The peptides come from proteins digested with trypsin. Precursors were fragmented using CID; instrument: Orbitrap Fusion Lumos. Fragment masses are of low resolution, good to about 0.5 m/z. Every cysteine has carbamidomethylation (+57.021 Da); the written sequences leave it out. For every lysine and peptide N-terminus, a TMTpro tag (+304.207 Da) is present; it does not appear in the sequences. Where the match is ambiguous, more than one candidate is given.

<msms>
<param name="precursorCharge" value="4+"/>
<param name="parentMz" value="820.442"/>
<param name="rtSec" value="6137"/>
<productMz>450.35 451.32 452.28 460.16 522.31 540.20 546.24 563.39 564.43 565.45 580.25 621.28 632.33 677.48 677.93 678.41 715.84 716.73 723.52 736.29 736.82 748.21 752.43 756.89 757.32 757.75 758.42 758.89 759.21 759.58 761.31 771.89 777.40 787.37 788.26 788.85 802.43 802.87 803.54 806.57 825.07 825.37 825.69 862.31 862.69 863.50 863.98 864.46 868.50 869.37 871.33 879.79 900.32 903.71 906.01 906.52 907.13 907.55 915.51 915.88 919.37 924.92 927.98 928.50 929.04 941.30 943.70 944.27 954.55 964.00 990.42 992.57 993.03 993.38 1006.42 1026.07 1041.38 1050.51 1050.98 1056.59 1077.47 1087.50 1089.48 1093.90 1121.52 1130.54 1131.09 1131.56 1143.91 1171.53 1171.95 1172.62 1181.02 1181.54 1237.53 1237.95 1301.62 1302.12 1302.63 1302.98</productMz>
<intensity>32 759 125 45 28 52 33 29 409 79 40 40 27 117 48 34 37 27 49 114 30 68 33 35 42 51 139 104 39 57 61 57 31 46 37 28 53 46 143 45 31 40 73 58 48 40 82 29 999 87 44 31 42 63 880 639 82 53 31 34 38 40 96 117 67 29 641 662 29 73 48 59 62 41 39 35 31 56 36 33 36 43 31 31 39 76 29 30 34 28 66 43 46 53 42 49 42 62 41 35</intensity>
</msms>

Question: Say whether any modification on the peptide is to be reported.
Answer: No, none to report.

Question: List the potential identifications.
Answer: VNNVVWDLDRPLEEDCTLELLK (prob. 99%)

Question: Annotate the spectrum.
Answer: 451.32 = y1+, 564.43 = y2+, 758.42 = b10++, 452.28 = y1+ isotope, 677.48 = y3+, 928.50 = b13++, 863.98 = b12++, 565.45 = y2+ isotope, 806.57 = y4+, 632.33 = b3+